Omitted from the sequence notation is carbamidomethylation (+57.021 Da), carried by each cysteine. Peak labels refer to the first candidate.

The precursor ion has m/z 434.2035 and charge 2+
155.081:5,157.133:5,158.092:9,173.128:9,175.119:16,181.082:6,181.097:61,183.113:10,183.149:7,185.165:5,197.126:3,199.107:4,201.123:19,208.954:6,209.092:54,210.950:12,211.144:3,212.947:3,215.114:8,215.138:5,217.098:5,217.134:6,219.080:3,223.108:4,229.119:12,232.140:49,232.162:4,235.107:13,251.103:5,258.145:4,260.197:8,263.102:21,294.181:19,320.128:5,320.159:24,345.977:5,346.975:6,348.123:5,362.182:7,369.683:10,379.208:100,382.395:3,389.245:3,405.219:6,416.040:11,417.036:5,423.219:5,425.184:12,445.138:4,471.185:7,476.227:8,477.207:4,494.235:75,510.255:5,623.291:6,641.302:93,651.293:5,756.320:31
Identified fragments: 158.092 = y1-NH3, 175.119 = y1, 199.107 = a2, 209.092 = b2-H2O, 215.114 = y2-NH3, 232.140 = y2, 235.107 = int. FD-CO, 263.102 = int. FD, 362.182 = y3-NH3, 369.683 = y6 2+, 379.208 = y3, 471.185 = b4-H2O, 476.227 = y4-H2O, 477.207 = y4-NH3, 494.235 = y4, 623.291 = y5-H2O, 641.302 = y5
Peptide call: EPFDFGR, 99%
PTMs: none
Molecular formula: C40H54N10O12
Calculated monoisotopic mass: 866.3923 Da
Precursor error: +0.2 ppm
Share of listed intensity explained: 57%
From protein: ResB-like domain-containing protein (aq_2082, O67856)
Protein positions: 334-340
Termini: one end was not made by the enzyme

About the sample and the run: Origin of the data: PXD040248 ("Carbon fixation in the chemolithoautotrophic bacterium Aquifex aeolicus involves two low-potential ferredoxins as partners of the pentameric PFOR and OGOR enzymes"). Species of origin: Aquifex aeolicus. The sample: strain: VF5; material: cells; medium: SME mineral medium with thiosulfate under H2/CO2; time: late exponential phase; extract: total protein extract (5% SDS), S-Trap digestion. For digestion, trypsin was used. Setup: Q Exactive, HCD.